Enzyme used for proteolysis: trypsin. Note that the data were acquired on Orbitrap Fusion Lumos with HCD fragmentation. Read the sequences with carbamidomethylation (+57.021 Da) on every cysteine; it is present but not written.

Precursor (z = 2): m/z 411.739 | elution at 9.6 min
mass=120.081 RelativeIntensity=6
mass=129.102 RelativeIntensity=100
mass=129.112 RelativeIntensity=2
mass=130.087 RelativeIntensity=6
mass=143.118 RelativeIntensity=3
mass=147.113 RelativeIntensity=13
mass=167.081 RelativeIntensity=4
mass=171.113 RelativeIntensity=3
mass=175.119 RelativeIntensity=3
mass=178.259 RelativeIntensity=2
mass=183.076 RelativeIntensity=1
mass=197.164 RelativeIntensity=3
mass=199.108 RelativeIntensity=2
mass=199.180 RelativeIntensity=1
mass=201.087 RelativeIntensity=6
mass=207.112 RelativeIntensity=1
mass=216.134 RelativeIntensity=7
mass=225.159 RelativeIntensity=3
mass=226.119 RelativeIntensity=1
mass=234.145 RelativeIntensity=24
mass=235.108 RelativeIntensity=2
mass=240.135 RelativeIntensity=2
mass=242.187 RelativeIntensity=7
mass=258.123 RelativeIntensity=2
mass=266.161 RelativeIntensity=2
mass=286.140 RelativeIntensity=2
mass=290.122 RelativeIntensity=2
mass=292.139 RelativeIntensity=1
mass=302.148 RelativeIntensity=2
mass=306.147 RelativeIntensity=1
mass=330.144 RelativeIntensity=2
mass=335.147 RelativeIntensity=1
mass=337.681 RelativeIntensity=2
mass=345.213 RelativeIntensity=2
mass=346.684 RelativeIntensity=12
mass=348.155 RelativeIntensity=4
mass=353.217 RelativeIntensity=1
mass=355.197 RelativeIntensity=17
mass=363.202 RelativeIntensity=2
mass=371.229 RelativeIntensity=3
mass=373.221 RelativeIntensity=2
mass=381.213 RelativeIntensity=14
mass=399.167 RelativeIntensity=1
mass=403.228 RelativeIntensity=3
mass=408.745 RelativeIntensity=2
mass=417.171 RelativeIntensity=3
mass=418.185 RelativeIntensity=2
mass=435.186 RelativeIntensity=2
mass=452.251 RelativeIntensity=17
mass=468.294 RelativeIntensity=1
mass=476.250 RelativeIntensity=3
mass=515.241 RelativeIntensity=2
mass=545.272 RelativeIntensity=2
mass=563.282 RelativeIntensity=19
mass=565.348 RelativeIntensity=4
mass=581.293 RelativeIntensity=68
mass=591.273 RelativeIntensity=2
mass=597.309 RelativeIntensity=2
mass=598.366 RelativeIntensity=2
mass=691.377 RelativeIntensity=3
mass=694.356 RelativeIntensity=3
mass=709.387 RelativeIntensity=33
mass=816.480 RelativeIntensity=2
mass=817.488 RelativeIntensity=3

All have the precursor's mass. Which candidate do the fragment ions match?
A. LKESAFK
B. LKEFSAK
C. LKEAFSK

C, i.e. LKEAFSK. b and y ions that find a matching peak: 7 for A, 7 for B and 9 for C.

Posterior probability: 99%
Peak identities:
  129.10 y1-H2O
  581.29 y5
  709.39 y6
  234.15 y2
  563.28 y5-H2O
  355.20 y6(2+)
  452.25 y4
  381.21 y3
  147.11 y1
  346.68 y6-NH3(2+)
  242.19 b2
  216.13 y2-H2O
  201.09 int EA
  120.08 imm(F)
  130.09 y1-NH3
  348.16 int EAF
  691.38 y6-H2O
  371.23 b3
  225.16 b2-NH3
  403.23 precursor-NH3(2+)
  476.25 int KEAF
  435.19 int EAFS
  330.14 int EAF-H2O
  363.20 y3-H2O
  235.11 int FS
  207.11 int FS-CO
  353.22 b3-H2O
  306.15 int AFS
  183.08 int EA-H2O